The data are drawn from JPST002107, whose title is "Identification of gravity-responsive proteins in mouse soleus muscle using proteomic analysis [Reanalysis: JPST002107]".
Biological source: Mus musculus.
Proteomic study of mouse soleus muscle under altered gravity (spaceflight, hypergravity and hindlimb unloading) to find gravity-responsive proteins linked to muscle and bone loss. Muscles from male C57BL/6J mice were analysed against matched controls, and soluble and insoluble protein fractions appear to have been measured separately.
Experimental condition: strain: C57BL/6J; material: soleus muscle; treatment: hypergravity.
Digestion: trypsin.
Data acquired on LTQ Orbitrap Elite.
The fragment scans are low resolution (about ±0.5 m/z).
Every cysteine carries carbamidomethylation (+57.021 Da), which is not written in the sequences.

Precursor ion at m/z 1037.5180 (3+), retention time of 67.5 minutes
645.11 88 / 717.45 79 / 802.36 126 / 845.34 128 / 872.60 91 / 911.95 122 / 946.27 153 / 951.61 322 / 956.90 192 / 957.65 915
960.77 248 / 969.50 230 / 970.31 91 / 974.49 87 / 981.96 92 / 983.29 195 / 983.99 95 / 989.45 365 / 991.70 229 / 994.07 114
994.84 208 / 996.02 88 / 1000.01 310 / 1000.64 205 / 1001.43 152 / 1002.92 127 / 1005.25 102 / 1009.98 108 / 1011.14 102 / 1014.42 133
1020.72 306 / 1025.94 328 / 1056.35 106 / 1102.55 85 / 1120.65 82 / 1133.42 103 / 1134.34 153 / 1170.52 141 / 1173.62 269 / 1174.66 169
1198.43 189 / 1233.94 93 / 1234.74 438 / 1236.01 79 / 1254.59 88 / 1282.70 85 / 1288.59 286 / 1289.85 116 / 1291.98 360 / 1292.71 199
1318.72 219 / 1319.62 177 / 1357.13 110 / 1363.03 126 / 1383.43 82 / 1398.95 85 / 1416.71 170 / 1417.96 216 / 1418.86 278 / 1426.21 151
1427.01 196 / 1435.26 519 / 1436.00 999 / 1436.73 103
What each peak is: 645.11: b6; 956.90: b19^2; 969.50: y9 or y18^2; 989.45: b10; 1014.42: b20^2; 1170.52: b23^2; 1173.62: b12; 1174.66: b12 iso1; 1233.94: y24^2; 1254.59: b25^2; 1398.95: y13; 1426.21: b28^2
Leading candidate: SAENENGEGTPSEIVVVAKDDVVAPDLDLK
Probability: 25%